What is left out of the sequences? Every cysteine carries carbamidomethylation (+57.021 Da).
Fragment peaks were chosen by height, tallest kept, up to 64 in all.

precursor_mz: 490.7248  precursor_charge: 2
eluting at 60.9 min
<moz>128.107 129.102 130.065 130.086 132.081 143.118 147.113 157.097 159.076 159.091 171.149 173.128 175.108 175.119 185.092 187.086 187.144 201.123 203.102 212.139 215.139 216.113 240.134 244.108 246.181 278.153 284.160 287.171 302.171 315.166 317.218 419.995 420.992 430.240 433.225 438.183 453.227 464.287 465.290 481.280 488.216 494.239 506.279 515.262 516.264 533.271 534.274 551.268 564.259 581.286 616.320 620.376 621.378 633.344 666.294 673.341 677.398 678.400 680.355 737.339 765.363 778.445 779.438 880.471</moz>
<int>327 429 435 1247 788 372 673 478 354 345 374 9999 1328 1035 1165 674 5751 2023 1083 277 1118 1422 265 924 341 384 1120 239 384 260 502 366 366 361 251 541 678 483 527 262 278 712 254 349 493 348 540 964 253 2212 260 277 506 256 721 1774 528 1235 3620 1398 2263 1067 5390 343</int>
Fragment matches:
y1 175.12
y4 494.24
y6 737.34
b2 244.11
y4-CH4SO 430.24
y5-CH4SO 616.32
y6-CH4SO 673.34
a2 216.11
immonium W 159.09
Peptide call: GWGWTM[+15.9949]AR (highly likely)
Modifications: oxidation on M6 | Calculated monoisotopic mass: 979.4334 Da | Precursor mass error: +1.7 ppm | Intensity explained: 12% | Bonds covered: 3 of 7 | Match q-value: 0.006 | Measured neutral mass: 979.435 Da
Probably co-isolated: TIVDLCMK (2+), giving y1 147.11, b2 215.14, y2 278.15, y3 438.18, y4 551.27, y5 666.29, y6 765.36

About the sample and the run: Source species: Phaffia rhodozyma. Sample conditions: strain: CBS 6938; genotype: wild type; material: cells; time: 12 h culture; extract: K-ε-GG ubiquitin remnant peptide enrichment. Proteins were cut into peptides with trypsin. Spectra were recorded on Q Exactive HF-X using HCD fragmentation.